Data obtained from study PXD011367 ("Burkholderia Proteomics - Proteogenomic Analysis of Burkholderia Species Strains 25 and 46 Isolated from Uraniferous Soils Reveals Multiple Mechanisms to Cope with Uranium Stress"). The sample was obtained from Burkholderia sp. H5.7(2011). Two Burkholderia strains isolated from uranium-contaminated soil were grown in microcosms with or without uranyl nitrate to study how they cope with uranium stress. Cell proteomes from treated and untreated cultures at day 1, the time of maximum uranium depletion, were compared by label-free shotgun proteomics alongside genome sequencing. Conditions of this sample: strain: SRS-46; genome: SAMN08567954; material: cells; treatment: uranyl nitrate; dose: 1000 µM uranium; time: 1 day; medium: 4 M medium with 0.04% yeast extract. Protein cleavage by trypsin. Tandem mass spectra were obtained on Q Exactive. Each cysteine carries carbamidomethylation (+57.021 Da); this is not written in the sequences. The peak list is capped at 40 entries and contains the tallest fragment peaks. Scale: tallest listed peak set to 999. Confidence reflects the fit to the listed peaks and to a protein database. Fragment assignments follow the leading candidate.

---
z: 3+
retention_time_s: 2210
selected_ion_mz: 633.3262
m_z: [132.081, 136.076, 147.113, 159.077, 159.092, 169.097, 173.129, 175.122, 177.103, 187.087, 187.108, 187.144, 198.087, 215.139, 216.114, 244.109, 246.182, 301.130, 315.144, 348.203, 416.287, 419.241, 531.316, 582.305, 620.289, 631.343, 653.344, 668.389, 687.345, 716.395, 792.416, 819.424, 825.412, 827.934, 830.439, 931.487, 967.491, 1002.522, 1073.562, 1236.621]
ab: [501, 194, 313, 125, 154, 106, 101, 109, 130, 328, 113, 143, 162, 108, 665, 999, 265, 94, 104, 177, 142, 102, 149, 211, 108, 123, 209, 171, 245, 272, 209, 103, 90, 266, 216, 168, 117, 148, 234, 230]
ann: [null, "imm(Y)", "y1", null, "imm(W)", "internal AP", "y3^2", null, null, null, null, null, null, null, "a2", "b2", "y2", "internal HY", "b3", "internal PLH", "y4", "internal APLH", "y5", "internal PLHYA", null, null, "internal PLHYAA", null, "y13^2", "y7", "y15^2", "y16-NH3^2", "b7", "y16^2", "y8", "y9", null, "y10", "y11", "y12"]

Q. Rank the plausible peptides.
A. GWAPLHYAATNGQDAVVK
ID confidence: confident

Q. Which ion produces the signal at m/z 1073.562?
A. The ion at m/z 1073.562 is y11, corresponding to the last 11 residues (AATNGQDAVVK), charge 1+.

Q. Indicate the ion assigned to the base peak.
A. The peak at m/z 244.109 is the ion b2, which here means the first 2 residues (GW), charge 1+.

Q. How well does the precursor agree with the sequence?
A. The expected m/z is 633.3234, making the error +4.5 ppm.